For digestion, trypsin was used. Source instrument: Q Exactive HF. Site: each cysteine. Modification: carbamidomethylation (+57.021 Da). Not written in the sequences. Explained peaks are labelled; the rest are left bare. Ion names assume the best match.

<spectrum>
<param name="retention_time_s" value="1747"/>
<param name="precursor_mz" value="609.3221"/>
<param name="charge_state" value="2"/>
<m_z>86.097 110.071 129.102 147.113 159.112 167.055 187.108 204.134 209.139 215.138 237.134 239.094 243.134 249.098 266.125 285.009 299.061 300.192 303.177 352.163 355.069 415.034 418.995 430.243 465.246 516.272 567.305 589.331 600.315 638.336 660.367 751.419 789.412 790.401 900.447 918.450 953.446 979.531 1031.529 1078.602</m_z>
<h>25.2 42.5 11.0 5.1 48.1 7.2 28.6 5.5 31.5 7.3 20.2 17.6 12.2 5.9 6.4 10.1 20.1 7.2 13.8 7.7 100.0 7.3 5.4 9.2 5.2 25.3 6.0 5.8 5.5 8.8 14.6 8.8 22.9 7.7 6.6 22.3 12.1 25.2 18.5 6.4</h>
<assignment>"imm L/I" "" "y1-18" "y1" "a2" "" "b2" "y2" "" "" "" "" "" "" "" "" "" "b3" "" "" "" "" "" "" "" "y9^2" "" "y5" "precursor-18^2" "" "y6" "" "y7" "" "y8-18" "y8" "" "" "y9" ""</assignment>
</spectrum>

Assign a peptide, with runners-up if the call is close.
  SVLEEAKEQGK (99%)

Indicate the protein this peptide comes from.
Alkaline phosphatase 4 (BATR1942_02305, A0ABM5LUH3), residues 134 to 144.

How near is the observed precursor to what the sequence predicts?
The calculated m/z equals 609.3222; accordingly, the error equals -0.2 ppm.

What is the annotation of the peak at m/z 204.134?
The signal at m/z 204.134 is annotated y2: the last 2 residues (GK), charge 1+.